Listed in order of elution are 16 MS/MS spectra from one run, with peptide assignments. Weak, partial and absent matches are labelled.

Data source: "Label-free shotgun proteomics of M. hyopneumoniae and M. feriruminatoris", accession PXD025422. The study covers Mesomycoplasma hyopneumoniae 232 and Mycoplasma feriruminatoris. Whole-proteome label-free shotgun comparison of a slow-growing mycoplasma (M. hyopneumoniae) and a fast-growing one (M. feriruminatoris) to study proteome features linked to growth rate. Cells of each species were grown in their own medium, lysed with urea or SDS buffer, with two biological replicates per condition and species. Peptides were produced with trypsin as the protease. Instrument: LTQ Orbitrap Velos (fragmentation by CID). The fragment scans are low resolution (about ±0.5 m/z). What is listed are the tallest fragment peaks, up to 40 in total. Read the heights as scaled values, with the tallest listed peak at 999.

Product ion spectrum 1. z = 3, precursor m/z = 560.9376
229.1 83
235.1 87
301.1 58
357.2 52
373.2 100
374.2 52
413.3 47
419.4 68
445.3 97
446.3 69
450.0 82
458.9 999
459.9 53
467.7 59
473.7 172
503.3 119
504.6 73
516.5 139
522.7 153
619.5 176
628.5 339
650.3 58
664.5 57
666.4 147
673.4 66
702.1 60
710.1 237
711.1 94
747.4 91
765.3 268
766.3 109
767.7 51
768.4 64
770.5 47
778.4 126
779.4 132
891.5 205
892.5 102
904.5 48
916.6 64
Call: DFYHSN[+0.9840]SRPTLTNK
P(correct): 0.99
Next best: none in contention
Mods: deamidation on N6
Calculated mass: 1679.7903 Da
Protein match: Lon protease (lon, Q600B5)
Organism: Mesomycoplasma hyopneumoniae
Assignments:
673.4: y6+
916.6: y8+
458.9: y8++
516.5: y9++
628.5: y11++
419.4: y11+++
710.1: y12++
473.7: y12+++
522.7: y13+++
650.3: b5+
765.3: b6+
504.6: b8++
450.0: y8-H2O++
619.5: y11-H2O++
747.4: b6-H2O+
235.1: a2+
766.3: b6+ isotope

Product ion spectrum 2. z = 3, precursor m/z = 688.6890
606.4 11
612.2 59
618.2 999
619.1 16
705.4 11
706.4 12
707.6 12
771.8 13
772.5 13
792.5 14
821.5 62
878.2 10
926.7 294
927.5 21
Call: LVPLVETKN[+0.9840]NYSVEDSQK
P(correct): 0.45
Next best: LVPLVETKNN[+0.9840]YSVEDSQK, probability 0.40; something else, probability 0.15
The site of the modification is ambiguous.
Protein match: Oligopeptidase F (pepF, Q600D5)
Organism: Mesomycoplasma hyopneumoniae
Assignments, taking the likeliest candidate:
821.5: y14++
926.7: y16++
618.2: y16+++

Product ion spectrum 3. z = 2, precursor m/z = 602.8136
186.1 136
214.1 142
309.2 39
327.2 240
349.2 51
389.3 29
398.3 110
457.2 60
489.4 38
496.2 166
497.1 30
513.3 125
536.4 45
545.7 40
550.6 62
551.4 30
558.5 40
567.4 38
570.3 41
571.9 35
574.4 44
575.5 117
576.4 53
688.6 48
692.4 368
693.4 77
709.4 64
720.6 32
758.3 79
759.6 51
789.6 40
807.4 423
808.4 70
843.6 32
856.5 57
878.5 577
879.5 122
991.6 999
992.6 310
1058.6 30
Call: NVLADPVFN[+0.9840]SK
P(correct): 0.95
Next best: none in contention
Mods: deamidation on N9
Calculated mass: 1203.6136 Da
Protein match: Small ribosomal subunit protein uS7 (rpsG, Q601W7)
Organism: Mesomycoplasma hyopneumoniae
Assignments:
349.2: y3+
496.2: y4+
692.4: y6+
807.4: y7+
878.5: y8+
991.6: y9+
214.1: b2+
327.2: b3+
398.3: b4+
513.3: b5+
709.4: b7+
856.5: b8+
1058.6: b10+
309.2: b3-H2O+
186.1: a2+
497.1: y4+ isotope
693.4: y6+ isotope
808.4: y7+ isotope
879.5: y8+ isotope
992.6: y9+ isotope

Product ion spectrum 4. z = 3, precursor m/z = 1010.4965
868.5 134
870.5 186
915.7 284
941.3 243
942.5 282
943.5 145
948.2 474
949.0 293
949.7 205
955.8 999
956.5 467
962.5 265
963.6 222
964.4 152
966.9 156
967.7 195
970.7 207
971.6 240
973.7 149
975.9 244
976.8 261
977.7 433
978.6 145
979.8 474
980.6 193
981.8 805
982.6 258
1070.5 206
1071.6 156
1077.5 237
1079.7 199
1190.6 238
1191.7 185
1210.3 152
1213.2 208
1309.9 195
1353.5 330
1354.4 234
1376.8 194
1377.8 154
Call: NAHSAEFLAEKPDQISVLDYNHQEGSK via the M+2 peak
P(correct): 0.85
Next best: something else, probability 0.15
Mods: none
Calculated mass: 3026.4370 Da
Protein match: CTP synthase (glutamine hydrolyzing) (pyrG, Q601V1)
Organism: Mesomycoplasma hyopneumoniae
Assignments:
962.5: y8+
1077.5: y9+
1190.6: y10+
1376.8: y12+
915.7: y16++
979.8: y17++
1079.7: y19++
1309.9: y23++
1353.5: y24++
948.2: y25+++
1070.5: b10+
1071.6: b10+ isotope
1191.7: y10+ isotope
1377.8: y12+ isotope

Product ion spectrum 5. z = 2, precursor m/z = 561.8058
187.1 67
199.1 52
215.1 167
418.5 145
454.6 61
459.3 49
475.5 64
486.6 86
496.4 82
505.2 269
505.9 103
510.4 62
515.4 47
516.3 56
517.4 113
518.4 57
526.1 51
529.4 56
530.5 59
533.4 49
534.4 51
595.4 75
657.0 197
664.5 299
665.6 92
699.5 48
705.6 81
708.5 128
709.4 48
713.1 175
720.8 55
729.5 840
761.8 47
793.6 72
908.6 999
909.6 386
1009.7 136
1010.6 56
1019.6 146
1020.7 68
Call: LTN[+0.9840]EFVASLK
P(correct): 0.99
Next best: none in contention
Mods: deamidation on N3
Calculated mass: 1121.5968 Da
Protein match: Trigger factor (tig, Q601G9)
Organism: Mesomycoplasma hyopneumoniae
Assignments:
418.5: y4+
517.4: y5+
664.5: y6+
793.6: y7+
908.6: y8+
1009.7: y9+
505.2: y9++
215.1: b2+
459.3: b4+
705.6: b6+
496.4: y9-H2O++
665.6: y6+ isotope
909.6: y8+ isotope
1010.6: y9+ isotope

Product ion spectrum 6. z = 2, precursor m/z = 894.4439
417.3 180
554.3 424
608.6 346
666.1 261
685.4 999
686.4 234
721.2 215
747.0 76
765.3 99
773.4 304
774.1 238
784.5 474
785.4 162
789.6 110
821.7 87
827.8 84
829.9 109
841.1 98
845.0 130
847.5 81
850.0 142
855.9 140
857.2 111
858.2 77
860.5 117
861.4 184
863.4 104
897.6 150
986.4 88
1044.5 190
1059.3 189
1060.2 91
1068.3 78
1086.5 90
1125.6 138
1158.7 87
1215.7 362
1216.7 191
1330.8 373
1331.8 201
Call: EISQN[+0.9840]GNFLVMHLER
P(correct): 0.98
Next best: none in contention
Mods: deamidation on N5
Calculated mass: 1786.8672 Da
Protein match: Translation initiation factor IF-3 (infC, Q601E6)
Organism: Mesomycoplasma hyopneumoniae
Assignments:
417.3: y3+
554.3: y4+
685.4: y5+
784.5: y6+
897.6: y7+
1044.5: y8+
1158.7: y9+
1215.7: y10+
608.6: y10++
1330.8: y11+
666.1: y11++
773.4: y13++
1086.5: b10-NH3+
686.4: y5+ isotope
785.4: y6+ isotope
1216.7: y10+ isotope
1331.8: y11+ isotope

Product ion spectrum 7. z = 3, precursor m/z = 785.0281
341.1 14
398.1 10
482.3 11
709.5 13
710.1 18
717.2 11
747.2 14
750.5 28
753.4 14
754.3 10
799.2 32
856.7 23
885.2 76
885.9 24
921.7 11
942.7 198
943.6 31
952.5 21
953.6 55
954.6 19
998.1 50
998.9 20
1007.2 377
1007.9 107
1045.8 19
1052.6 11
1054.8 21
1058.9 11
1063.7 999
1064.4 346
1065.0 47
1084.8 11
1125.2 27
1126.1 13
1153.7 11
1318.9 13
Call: NILEN[+0.9840]GDYYGYEFNEDRLK
P(correct): 0.75
Next best: something else, probability 0.25
Assignments:
799.2: y12++
856.7: y13++
885.2: y14++
942.7: y15++
1007.2: y16++
1063.7: y17++
998.1: y16-H2O++

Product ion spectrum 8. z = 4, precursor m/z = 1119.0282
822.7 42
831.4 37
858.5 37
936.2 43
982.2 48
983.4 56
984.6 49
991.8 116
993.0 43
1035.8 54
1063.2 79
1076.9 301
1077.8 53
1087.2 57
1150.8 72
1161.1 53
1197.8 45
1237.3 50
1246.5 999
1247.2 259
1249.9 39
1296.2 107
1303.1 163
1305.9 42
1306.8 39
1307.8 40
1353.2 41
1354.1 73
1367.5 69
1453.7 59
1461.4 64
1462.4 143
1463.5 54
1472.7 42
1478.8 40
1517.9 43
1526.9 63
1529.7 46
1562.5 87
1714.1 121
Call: NDQENQEGEEIKDPLELPEIPSN[+0.9840]FIDEYNQDGRIELNK
P(correct): 0.40
Next best: NDQENQEGEEIKDPLELPEIPSNFIDEYNQDGRIELN[+0.9840]K, probability 0.20; NDQENQEGEEIKDPLELPEIPSNFIDEYN[+0.9840]QDGRIELNK, probability 0.20; NDQENQEGEEIKDPLELPEIPSNFIDEYNQ[+0.9840]DGRIELNK, probability 0.05; something else, probability 0.15
Protein match: DNA-directed RNA polymerase subunit beta (rpoB, Q5ZZS1)
Organism: Mesomycoplasma hyopneumoniae
Assignments, taking the likeliest candidate:
1478.8: y12+
1076.9: y18++
1246.5: y21++
1303.1: y22++
1472.7: y25++
858.5: b7+
1529.7: b13+
991.8: b17++
1161.1: b20++
1562.5: b27++

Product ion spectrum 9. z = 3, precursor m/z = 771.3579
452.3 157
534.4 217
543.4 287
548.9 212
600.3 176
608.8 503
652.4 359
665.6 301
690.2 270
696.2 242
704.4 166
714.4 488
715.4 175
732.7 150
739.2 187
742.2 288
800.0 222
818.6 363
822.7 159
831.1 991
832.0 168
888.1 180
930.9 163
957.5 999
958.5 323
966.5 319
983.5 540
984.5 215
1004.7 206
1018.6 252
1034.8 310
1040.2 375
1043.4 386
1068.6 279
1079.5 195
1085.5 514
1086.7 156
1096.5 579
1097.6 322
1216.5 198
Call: IYFNNPSFLMQN[+0.9840]QDFFASK
P(correct): 0.70
Next best: IYFNNPSFLMQNQ[+0.9840]DFFASK, probability 0.25
The site of the modification is ambiguous.
Protein match: Endo-1,4-beta-glucanase (celM, Q601F0)
Organism: Mesomycoplasma hyopneumoniae
Assignments, taking the likeliest candidate:
452.3: y4+
714.4: y6+
957.5: y8+
1085.5: y9+
543.4: y9++
1216.5: y10+
608.8: y10++
665.6: y11++
739.2: y12++
831.1: y14++
888.1: y15++
1018.6: y17++
652.4: b5+
983.5: b8+
1096.5: b9+
548.9: b9++
800.0: b13++
930.9: b15++
1004.7: b16++
1040.2: b17++
534.4: y9-H2O++
966.5: b8-NH3+
1079.5: b9-NH3+
715.4: y6+ isotope
958.5: y8+ isotope
984.5: b8+ isotope
1086.7: y9+ isotope
1097.6: b9+ isotope

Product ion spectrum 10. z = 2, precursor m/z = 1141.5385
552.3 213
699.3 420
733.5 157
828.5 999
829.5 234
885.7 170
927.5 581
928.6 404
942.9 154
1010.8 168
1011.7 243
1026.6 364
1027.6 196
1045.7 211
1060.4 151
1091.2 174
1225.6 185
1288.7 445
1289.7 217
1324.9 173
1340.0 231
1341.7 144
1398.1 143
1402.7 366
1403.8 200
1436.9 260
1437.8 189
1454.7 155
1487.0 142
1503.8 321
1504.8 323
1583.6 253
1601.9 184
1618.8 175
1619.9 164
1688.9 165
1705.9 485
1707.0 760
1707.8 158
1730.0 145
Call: LEFSVSDTNFDVVEFNSFGK via the M+1 peak
P(correct): 0.70
Next best: LEFSVSDTN[+0.9840]FDVVEFNSFGK, probability 0.25
Deamidation and a 13C precursor both add about 1 Da.
Protein match: Thiol peroxidase, putative (tpx, Q601B9)
Organism: Mesomycoplasma hyopneumoniae
Assignments, taking the likeliest candidate:
552.3: y5+
699.3: y6+
828.5: y7+
927.5: y8+
1026.6: y9+
1288.7: y11+
1402.7: y12+
1503.8: y13+
1618.8: y14+
1705.9: y15+
1688.9: y15-NH3+
829.5: y7+ isotope
928.6: y8+ isotope
1027.6: y9+ isotope
1289.7: y11+ isotope
1403.8: y12+ isotope
1504.8: y13+ isotope
1619.9: y14+ isotope

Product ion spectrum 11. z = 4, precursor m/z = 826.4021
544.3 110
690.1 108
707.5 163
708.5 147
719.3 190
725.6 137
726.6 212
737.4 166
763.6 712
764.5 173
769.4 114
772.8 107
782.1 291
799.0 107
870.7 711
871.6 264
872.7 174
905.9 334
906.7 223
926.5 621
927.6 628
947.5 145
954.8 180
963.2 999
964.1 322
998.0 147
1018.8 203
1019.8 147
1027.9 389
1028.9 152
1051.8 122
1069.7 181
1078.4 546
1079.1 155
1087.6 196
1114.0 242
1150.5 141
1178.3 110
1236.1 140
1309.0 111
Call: FKEDAQLDEATEN[+0.9840]ATIFDLDYSQIIFHK
P(correct): 0.60
Next best: FKEDAQLDEATENATIFDLDYSQIIFHK via the M+1 peak, probability 0.15; FKEDAQLDEATENATIFDLDYSQ[+0.9840]IIFHK, probability 0.05; something else, probability 0.20
Protein match: Lipoprotein B (mhp390, Q600R4)
Organism: Mesomycoplasma hyopneumoniae
Assignments, taking the likeliest candidate:
544.3: y4+
1150.5: y9+
690.1: y11++
763.6: y12++
870.7: y14++
905.9: y15++
1027.9: y17++
1078.4: y18++
1114.0: y19++
1236.1: y21++
719.3: b6+
947.5: b8+
963.2: b17++
1069.7: y18-H2O++

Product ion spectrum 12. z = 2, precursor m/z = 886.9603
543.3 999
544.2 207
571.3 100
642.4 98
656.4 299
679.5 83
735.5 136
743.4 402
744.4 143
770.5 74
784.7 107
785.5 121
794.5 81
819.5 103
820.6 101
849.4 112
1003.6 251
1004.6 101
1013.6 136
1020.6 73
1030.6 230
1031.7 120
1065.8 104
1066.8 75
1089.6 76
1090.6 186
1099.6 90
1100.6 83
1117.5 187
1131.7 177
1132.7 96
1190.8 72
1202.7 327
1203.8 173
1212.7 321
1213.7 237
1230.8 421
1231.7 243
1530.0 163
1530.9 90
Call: NN[+0.9840]LDIAQLFSLPSDPK
P(correct): 0.45
Next best: N[+0.9840]NLDIAQLFSLPSDPK, probability 0.40; something else, probability 0.15
The site of the modification is ambiguous.
Protein match: Lppt protein (mhp384, Q600S0)
Organism: Mesomycoplasma hyopneumoniae
Assignments, taking the likeliest candidate:
543.3: y5+
656.4: y6+
743.4: y7+
1003.6: y9+
1131.7: y10+
1202.7: y11+
571.3: b5+
642.4: b6+
770.5: b7+
1030.6: b9+
1117.5: b10+
1230.8: b11+
1013.6: b9-NH3+
1099.6: b10-H2O+
1212.7: b11-H2O+
1089.6: a10+
544.2: y5+ isotope
744.4: y7+ isotope
1004.6: y9+ isotope
1031.7: b9+ isotope
1132.7: y10+ isotope
1203.8: y11+ isotope
1231.7: b11+ isotope

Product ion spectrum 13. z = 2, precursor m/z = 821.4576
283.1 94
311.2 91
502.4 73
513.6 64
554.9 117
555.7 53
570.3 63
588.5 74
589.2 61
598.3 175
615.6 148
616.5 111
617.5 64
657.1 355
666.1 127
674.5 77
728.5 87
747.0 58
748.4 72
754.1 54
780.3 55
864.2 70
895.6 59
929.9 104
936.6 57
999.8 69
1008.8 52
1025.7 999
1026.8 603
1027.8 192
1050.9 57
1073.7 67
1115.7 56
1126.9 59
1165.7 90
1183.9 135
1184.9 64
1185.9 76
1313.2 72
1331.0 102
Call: YFFGTPISIINQLK via the M+1 peak
P(correct): 0.99
Next best: none in contention
Mods: none
Calculated mass: 1639.8974 Da
Protein match: Ribosomal RNA small subunit methyltransferase I (rsmI, Q601T3)
Organism: Mesomycoplasma hyopneumoniae
Assignments:
502.4: y4+
615.6: y5+
728.5: y6+
1025.7: y9+
513.6: y9++
1126.9: y10+
1183.9: y11+
1331.0: y12+
666.1: y12++
311.2: b2+
1165.7: y11-H2O+
657.1: y12-H2O++
598.3: b5-H2O+
895.6: b8-H2O+
283.1: a2+
588.5: a5+
1184.9: y11+ isotope

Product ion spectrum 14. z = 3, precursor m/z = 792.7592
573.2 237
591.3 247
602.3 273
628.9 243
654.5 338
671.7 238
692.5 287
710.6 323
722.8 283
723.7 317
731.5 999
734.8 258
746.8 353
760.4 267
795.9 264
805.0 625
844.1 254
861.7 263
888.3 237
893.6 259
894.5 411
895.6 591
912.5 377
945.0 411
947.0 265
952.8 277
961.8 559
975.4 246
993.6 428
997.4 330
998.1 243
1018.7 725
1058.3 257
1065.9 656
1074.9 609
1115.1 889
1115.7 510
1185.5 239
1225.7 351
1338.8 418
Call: NLILAEIFPGSFETNQIN[+0.9840]QVK
P(correct): 0.45
Next best: NLILAEIFPGSFETNQINQ[+0.9840]VK, probability 0.15; NLILAEIFPGSFETN[+0.9840]QINQVK, probability 0.10; NLILAEIFPGSFETNQINQVK via the M+1 peak, probability 0.05; something else, probability 0.25
Assignments, taking the likeliest candidate:
602.3: y5+
861.7: y15++
961.8: y17++
1018.7: y18++
654.5: b6+
888.3: b16++
1115.7: b20++
1074.9: y19++ or y9+

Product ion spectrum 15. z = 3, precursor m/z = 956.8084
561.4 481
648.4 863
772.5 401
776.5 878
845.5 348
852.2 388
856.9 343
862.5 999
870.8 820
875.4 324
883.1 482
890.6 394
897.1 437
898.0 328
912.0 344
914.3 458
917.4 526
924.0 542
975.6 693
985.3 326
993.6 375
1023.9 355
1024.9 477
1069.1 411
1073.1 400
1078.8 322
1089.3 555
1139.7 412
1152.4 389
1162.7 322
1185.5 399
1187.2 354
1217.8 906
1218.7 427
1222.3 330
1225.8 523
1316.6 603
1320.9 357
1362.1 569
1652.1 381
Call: AMTNSWNSVAYVNLVNQIDVSDLWK via the M+1 peak
P(correct): 0.90
Next best: none in contention
Mods: none
Calculated mass: 2866.3960 Da
Protein match: Dihydrolipoamide acetyltransferase (aceF, Q600F2)
Organism: Mesomycoplasma hyopneumoniae
Assignments:
561.4: y4+
648.4: y5+
862.5: y7+
975.6: y8+
1217.8: y10+
1316.6: y11+
772.5: y13++
1089.3: y19++
1225.8: y21++
776.5: b14++
883.1: b16++
1218.7: y10+ isotope

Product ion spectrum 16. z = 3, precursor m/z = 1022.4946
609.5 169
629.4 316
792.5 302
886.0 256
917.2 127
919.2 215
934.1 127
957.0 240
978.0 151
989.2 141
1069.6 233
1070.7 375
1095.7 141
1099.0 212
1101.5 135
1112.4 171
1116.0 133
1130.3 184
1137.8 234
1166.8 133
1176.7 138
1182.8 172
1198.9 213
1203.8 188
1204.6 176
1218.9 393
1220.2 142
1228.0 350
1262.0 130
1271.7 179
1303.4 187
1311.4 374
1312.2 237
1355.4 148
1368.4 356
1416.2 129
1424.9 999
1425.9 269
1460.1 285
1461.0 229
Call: N[+0.9840]QADLDEKFEFSSEELLNYYGQLLAK
P(correct): 0.60
Next best: NQ[+0.9840]ADLDEKFEFSSEELLNYYGQLLAK, probability 0.25; something else, probability 0.15
The site of the modification is ambiguous.
Protein match: Enolase (eno, Q601S2)
Organism: Mesomycoplasma hyopneumoniae
Assignments, taking the likeliest candidate:
629.4: y6+
792.5: y7+
1069.6: y9+
1182.8: y10+
1262.0: y21++
886.0: b15++
1137.8: b19++
1218.9: b20++
1311.4: b22++
1368.4: b23++
1460.1: b25++
1424.9: y12+ or b24++